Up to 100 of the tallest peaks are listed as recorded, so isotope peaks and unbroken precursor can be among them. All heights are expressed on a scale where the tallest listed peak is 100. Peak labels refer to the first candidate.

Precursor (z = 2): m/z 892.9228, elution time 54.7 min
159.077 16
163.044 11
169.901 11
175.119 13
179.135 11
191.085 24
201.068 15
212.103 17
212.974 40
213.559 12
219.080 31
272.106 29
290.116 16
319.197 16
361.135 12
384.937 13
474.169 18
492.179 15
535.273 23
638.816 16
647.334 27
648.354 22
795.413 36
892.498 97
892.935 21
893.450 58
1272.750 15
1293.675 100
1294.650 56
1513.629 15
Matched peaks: 319.197 y3 +TAK | 535.273 y5 +TD | 648.354 y6 +L | 795.413 y7 +F | 1293.675 y12 | 647.334 y12^2+ | 219.080 b2 +MS | 290.116 b3 +A | 492.179 b5 +SD | 638.816 y12-NH3^2+ | 201.068 b2-H2O | 272.106 b3-H2O | 474.169 b5-H2O | 191.085 a2 | 159.077 internal-SA | 212.103 internal-PN | 361.135 internal-SASD
Candidates:
* MSASDPNSSIFLTDTAK, probability 90%
Modified residues: none; Formula: C75H121N19O29S; Share of listed intensity explained: 54%; Backbone bonds with an ion: 7 of 16; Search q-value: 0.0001; Protein's organism: Bos taurus; Measured neutral mass: 1783.831 Da

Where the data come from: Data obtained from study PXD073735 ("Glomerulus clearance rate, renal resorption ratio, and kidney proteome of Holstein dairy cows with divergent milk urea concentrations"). Material from Bos taurus was analysed. Experimental condition: strain: German Holstein; material: kidney cortex and medulla; medium: total mixed ration, 15% crude protein. Protease used: trypsin. Instrument: Q Exactive HF.